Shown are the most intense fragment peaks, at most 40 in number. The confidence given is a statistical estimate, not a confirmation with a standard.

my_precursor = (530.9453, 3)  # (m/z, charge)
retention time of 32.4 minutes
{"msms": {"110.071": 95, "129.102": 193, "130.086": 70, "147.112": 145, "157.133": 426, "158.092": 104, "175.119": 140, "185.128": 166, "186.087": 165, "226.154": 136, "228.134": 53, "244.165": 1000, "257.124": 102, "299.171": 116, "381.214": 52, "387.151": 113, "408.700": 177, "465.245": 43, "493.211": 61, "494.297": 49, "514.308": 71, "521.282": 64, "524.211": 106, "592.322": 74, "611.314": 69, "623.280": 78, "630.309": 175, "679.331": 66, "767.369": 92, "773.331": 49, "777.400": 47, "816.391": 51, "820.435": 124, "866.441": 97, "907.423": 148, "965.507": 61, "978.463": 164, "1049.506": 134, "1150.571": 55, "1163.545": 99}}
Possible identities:
* ALNAAGQVVHPSSDPK - firm
Modifications: none; Molecular formula: C68H111N21O23; Error: -1.3 ppm; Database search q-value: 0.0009; Measured neutral mass: 1589.814 Da; Residues whose order the peaks leave open: A1-L2, A5-Q7, P11-D14
Fragment assignments: {"147.112": "y1+", "244.165": "y2+", "630.309": "y6+", "767.369": "y7+", "866.441": "y8+", "965.507": "y9+", "611.314": "y12++", "185.128": "b2+", "299.171": "b3+", "129.102": "y1-H2O+", "130.086": "y1-NH3+", "226.154": "y2-H2O+", "521.282": "b11-NH3++", "157.133": "a2+", "158.092": "int(NA-CO)", "186.087": "int(NA)", "228.134": "int(LN)", "257.124": "int(NAA)", "387.151": "int(PSSD)", "110.071": "imm. H"}

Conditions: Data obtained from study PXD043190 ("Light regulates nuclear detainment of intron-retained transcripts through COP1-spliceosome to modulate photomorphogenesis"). In terms of species, the sample is from Arabidopsis thaliana. Experimental condition: genotype: DCS1 overexpression (YFP tag); treatment: immunoprecipitation bait DCS1 (YFP tag). Proteins were cut into peptides with trypsin. The mass spectrometer used was Orbitrap Fusion, with HCD as the fragmentation method.